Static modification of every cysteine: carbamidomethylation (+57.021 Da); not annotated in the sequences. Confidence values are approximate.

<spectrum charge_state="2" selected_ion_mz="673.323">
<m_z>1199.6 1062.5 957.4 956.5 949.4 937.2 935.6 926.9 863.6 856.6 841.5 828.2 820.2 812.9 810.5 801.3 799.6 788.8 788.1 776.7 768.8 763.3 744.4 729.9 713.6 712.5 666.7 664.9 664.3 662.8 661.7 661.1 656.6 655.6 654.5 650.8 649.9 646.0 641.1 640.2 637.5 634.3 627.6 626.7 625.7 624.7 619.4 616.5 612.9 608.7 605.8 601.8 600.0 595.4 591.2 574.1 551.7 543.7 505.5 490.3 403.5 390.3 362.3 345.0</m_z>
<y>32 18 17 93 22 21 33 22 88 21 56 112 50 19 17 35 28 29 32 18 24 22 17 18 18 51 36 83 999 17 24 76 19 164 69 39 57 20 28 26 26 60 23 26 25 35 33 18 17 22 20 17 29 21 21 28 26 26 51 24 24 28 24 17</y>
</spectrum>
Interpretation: FKP[Oxidation]ESSS[Phospho]PVK[Oxidation]K (speculative); else FKP[Oxidation]ES[Phospho]SSPVK[Oxidation]K (speculative); else FKP[Oxidation]ESS[Phospho]SPVK[Oxidation]K (speculative)
Observed mass: 1344.631 Da
Assigned peaks (top candidate):
664.3  prec-H2O 2+
828.2  y7
956.5  b8
654.5  y5
841.5  b7-H2O
1199.6  b10
390.3  y3
637.5  y5-NH3
490.3  a4

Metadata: The sample was obtained from Homo sapiens. The sample: strain: BT474; material: isolated integrin-associated adhesion complexes. Recorded on LTQ FT. Fragment tolerance: 0.5 m/z.